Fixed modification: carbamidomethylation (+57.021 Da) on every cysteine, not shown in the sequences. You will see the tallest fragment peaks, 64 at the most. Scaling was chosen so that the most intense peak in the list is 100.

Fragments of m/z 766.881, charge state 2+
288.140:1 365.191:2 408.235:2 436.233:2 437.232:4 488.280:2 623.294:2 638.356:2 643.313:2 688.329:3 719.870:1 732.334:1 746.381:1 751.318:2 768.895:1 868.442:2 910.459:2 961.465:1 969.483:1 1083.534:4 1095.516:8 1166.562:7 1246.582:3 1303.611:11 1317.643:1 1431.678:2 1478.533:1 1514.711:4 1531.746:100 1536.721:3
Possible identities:
* SKAYGGTTEYAASVK | 0.90
Modifications: none; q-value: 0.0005; Protein match: Immunoglobulin heavy variable 3-49 (IGHV3-49, A0A0A0MS15); Neutral mass: 1531.747 Da
Annotated peaks: 638.356 -> y6, 868.442 -> y8, 969.483 -> y9, 1083.534 -> y11, 1246.582 -> y12, 1317.643 -> y13

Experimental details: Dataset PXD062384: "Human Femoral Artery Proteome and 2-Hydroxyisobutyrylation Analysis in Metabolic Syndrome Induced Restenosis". The sample comes from Homo sapiens. The enzyme used for digestion was trypsin. The experiment used timsTOF Pro as its mass spectrometer. Multiply charged fragments may be listed at their singly charged m/z, since the data were charge-deconvoluted.